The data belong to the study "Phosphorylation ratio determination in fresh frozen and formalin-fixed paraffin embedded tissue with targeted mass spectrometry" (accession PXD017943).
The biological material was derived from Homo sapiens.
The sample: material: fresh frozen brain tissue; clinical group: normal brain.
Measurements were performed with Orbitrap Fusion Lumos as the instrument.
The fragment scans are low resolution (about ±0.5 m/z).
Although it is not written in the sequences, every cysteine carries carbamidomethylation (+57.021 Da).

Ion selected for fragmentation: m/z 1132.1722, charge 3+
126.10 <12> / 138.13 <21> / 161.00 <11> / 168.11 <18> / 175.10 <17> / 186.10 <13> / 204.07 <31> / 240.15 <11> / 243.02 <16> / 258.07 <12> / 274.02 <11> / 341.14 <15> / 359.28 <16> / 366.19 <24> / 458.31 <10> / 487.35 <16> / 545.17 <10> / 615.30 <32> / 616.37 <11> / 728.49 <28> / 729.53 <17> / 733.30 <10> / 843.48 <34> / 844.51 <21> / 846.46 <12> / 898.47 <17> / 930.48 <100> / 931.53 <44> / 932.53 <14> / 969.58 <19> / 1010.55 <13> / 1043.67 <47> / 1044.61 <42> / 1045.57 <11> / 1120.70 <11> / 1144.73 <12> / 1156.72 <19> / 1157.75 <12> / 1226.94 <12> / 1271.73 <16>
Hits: not identified
Observed mass: 3393.495 Da